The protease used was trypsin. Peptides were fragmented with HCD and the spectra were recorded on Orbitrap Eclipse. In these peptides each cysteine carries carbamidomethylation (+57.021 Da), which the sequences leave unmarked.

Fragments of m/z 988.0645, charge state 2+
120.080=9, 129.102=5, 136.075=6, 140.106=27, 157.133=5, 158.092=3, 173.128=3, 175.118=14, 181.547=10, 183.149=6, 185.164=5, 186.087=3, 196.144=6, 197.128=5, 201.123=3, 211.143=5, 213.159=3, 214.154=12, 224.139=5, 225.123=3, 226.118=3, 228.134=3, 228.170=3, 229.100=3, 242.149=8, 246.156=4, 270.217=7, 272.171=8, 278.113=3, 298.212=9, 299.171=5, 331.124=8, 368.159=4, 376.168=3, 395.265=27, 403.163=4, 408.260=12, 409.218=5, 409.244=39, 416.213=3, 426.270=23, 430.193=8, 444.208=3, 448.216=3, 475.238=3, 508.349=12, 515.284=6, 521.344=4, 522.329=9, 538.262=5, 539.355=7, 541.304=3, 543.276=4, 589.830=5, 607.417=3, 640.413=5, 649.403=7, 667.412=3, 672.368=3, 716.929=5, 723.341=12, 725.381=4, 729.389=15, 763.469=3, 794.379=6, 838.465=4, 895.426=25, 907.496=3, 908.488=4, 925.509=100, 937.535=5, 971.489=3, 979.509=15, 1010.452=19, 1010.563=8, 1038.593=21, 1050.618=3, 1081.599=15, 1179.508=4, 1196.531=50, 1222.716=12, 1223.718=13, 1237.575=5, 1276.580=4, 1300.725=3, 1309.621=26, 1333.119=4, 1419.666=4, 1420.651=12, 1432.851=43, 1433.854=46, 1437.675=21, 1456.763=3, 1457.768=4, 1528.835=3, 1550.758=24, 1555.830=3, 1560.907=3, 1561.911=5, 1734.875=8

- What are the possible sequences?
  VLDSGAPIK(+56.03)IPVGPETLGR (prob. 90%)

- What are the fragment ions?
  158.092 (y1-NH3) | 175.118 (y1) | 185.164 (a2) | 213.159 (b2) | 226.118 (internal-GAP) | 331.124 (internal-DSGA) | 395.265 (internal-PIK(+56.03)) | 508.349 (internal-PIK(+56.03)I) | 515.284 (a6) | 543.276 (b6) | 672.368 (y6) | 716.929 (y13²⁺) | 729.389 (y7) | 907.496 (y9-H2O) | 908.488 (y9-NH3) | 925.509 (y9) | 937.535 (b9) | 1038.593 (y10) | 1050.618 (b10) | 1222.716 (y11) | 1223.718 (y11 M+1) | 1432.851 (y13) | 1433.854 (y13 M+1) | 1560.907 (y15) | 1561.911 (y15 M+1)

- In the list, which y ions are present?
  y1, y6, y7, y9, y10, y11, y13 and y15.

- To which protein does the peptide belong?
  ATP synthase F(1) complex subunit beta, mitochondrial (ATP5F1B, P06576, Homo sapiens), residues 125 to 143.

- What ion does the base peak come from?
  The ion observed at m/z 925.509 is y9. It represents the last 9 residues (PVGPETLGR), charge 1+.

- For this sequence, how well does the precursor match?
  Since the calculated m/z is 988.0648, the error works out to -0.3 ppm.